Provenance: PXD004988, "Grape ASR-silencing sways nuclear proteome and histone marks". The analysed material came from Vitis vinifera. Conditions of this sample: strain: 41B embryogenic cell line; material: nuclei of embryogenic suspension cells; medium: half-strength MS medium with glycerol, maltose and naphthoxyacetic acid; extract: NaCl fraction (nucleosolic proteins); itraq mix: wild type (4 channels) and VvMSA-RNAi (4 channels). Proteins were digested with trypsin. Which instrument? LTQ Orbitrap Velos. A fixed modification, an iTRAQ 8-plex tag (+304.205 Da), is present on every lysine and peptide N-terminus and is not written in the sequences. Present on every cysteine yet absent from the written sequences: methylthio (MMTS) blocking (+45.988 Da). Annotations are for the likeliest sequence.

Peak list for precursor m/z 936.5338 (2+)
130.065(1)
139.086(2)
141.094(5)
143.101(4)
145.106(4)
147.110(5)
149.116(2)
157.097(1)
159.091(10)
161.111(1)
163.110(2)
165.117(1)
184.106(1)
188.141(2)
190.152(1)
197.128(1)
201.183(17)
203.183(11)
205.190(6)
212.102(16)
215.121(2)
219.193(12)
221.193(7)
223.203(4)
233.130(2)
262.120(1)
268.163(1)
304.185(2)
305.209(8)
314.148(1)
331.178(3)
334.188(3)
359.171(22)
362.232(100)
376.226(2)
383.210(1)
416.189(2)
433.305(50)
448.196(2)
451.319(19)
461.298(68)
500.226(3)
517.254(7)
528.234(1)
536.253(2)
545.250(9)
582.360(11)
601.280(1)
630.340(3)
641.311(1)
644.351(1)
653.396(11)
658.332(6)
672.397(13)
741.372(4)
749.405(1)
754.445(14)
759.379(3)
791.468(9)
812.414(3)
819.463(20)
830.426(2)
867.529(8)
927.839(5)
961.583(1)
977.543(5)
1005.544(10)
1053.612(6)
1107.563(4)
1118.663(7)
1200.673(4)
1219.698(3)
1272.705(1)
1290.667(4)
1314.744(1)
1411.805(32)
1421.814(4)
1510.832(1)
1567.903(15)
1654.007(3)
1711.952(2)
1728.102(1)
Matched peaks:
y1 +K: 451.319
y2 +M: 582.360
y3 +A: 653.396
y4 +T: 754.445
y5 +L: 867.529
y6 +W: 1053.612
y7 +F: 1200.673
y8 +N: 1314.744
y9 +P: 1411.805
y10 +V: 1510.832
b1 +G: 362.232
b2 +V: 461.298
b4 +PN: 672.397
b5 +F: 819.463
b6 +W: 1005.544
b8 +LT: 1219.698
b9-H2O: 1272.705
a2: 433.305
a5: 791.468
a6: 977.543
internal PN-CO: 184.106
internal VP: 197.128
internal PN: 212.102
internal NF: 262.120
internal PNF: 359.171
internal NFW: 448.196
internal PNFW: 545.250
internal PNFWL: 658.332
internal PNFWLT: 759.379
imm. W: 159.091
intact tag: 305.209
Rank 1: GVPNFWLTAMK, almost certain
Mods: only the fixed ones
Theoretical neutral mass: 1871.0589 Da
Explained intensity: 72%
Bond coverage: 10 of 10
Measured neutral mass: 1871.053 Da